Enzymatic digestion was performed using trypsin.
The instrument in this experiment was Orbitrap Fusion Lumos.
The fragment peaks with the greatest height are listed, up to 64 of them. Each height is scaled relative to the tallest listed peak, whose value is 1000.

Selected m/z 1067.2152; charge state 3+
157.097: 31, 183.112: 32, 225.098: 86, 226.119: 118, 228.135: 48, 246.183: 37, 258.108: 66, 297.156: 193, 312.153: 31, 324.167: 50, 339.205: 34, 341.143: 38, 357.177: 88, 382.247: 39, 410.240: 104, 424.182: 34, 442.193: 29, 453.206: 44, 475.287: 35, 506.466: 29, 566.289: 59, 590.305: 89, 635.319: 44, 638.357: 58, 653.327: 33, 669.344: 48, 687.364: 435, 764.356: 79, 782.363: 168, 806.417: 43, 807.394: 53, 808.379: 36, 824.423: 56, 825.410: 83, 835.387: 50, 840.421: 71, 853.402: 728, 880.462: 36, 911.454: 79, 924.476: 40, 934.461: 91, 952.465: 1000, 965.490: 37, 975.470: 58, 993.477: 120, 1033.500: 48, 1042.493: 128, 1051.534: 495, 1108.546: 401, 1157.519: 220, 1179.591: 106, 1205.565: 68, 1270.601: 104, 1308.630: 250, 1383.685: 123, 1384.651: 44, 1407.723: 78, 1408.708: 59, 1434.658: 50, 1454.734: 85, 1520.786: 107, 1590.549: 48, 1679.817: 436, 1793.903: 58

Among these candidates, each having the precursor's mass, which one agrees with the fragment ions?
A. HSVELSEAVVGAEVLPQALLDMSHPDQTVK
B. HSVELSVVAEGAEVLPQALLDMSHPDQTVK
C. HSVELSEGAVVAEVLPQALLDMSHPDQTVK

Chosen: A (HSVELSEAVVGAEVLPQALLDMSHPDQTVK). Matched b and y fragment ions: 27 for A, 24 for B and 24 for C.

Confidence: secure, 99%
Annotated peaks: internal VG at 157.097 | b2+ at 225.098 | internal PQ at 226.119 | internal VGA at 228.135 | y2+ at 246.183 | internal GAE at 258.108 | internal PQA at 297.156 | b3+ at 324.167 | internal PDQ at 341.143 | internal VGAE at 357.177 | internal LPQA at 410.240 | internal PDQT at 442.193 | b4+ at 453.206 | y4+ at 475.287 | b5+ at 566.289 | y5+ at 590.305 | b6-H2O+ at 635.319 | b6+ at 653.327 | y6-H2O+ at 669.344 | y6+ at 687.364 | b7-H2O+ at 764.356 | b7+ at 782.363 | y7-H2O+ at 806.417 | y7-NH3+ at 807.394 | y7+ at 824.423 | a8+ at 825.410 | b8-H2O+ at 835.387 | y15++ at 840.421 | b8+ at 853.402 | y8+ at 911.454 | a9+ at 924.476 | b9-H2O+ at 934.461 | b9+ at 952.465 | y9+ at 1042.493 | b10+ at 1051.534 | b11+ at 1108.546 | y10+ at 1157.519 | b12+ at 1179.591 | y11+ at 1270.601 | b13+ at 1308.630 | y12+ at 1383.685 | b14+ at 1407.723 | y13+ at 1454.734 | b15+ at 1520.786 | y15+ at 1679.817